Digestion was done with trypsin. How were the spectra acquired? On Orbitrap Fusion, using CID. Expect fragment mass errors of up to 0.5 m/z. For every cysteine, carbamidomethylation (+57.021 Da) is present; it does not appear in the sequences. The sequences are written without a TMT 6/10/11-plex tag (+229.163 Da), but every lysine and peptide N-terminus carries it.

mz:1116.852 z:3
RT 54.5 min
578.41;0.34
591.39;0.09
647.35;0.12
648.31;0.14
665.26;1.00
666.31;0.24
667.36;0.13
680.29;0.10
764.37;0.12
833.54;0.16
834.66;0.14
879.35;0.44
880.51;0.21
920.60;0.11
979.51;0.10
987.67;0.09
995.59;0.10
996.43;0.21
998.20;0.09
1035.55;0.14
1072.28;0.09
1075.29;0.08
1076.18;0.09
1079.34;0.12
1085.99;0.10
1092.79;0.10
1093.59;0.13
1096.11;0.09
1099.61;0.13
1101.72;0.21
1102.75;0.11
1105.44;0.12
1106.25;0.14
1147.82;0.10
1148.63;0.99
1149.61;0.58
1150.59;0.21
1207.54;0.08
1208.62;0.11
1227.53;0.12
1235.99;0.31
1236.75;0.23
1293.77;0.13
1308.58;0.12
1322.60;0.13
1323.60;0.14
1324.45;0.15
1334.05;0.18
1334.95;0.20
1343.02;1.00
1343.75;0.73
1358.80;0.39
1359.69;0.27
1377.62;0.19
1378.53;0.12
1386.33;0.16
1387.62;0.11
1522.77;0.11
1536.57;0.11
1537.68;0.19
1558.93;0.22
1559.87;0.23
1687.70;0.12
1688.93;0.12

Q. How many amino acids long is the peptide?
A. 28 residues.

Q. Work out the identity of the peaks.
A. 578.41 is y5; 665.26 is y6 +S; 764.37 is y7 +V; 879.35 is y8 +D; 1093.59 is y10 +DV; 1207.54 is y11 +N; 833.54 is b6; 920.60 is b7 +S; 1035.55 is b8 +D; 1148.63 is b9 +L; 1358.80 is b11 +PL; 1558.93 is b13 +SI; 998.20 is b16++ +ECF; 1235.99 is b20++; 1343.02 is b22++ +DV; 1386.33 is b23++ +S; 647.35 is y6-H2O; 648.31 is y6-NH3 or b4; 666.31 is y6 13C; 880.51 is y8 13C; 1149.61 is b9 13C; 1359.69 is b11 13C; 1559.87 is b13 13C

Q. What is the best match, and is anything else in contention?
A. LM(ox)SANASDLPLSIECFM(ox)NDVDVSGTMNR (99%)

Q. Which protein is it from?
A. Heat shock 70 kDa protein 4 (HSPA4, P34932), residues 276 to 303.

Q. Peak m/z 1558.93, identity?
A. Peak m/z 1558.93 -> b13: the first 13 residues (LMSANASDLPLSI), charge 1+.